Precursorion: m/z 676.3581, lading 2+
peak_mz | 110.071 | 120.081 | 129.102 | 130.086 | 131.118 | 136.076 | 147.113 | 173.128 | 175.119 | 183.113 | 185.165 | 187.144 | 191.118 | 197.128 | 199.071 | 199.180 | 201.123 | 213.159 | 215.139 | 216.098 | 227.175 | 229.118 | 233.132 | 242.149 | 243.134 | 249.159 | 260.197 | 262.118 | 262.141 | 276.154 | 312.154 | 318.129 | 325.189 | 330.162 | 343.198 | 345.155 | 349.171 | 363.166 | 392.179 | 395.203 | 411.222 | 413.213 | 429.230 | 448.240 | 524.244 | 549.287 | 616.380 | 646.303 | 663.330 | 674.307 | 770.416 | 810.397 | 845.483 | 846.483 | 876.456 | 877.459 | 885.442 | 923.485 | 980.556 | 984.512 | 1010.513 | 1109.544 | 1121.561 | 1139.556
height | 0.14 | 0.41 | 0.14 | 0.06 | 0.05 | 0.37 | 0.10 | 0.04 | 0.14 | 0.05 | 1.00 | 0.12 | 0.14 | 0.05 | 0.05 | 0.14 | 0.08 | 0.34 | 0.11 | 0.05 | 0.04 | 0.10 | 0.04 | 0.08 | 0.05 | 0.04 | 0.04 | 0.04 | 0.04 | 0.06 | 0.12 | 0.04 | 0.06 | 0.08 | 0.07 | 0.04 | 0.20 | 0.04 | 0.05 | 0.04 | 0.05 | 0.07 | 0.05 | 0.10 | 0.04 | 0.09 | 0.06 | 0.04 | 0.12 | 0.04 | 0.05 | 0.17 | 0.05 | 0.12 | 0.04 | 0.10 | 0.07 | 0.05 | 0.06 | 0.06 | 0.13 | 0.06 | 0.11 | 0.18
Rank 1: VIESLFNTVSDK
Estimated confidence: 0.99
Mods: none
Calculated monoisotopic mass: 1350.7031 Da
Intensity explained: 56%
Bonds covered: 10 of 11
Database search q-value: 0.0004
Annotated peaks: 147.11 -> y1; 262.14 -> y2; 349.17 -> y3; 448.24 -> y4; 549.29 -> y5; 663.33 -> y6; 810.40 -> y7; 923.49 -> y8; 1010.51 -> y9; 1139.56 -> y10; 213.16 -> b2; 429.23 -> b4; 129.10 -> y1-H2O; 130.09 -> y1-NH3; 646.30 -> y6-NH3; 411.22 -> b4-H2O; 185.17 -> a2; 173.13 -> int. SL-CO; 183.11 -> int. SL-H2O; 201.12 -> int. SL; 215.14 -> int. IE-CO; 216.10 -> int. NT; 243.13 -> int. IE; 262.12 -> int. FN; 345.16 -> int. FNT-H2O; 363.17 -> int. FNT; 120.08 -> imm. F

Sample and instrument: Species in the dataset: Spodoptera frugiperda and Trichoplusia ni. Conditions of this sample: strain: Sf21; material: cells; extract: tryptic peptides, high pH reversed-phase prefractionated; method: MaxQuant Andromeda peak list, HCD FTMS. Proteins were proteolysed with trypsin. Fragment peaks have been charge-reduced to 1+ wherever their charge could be determined.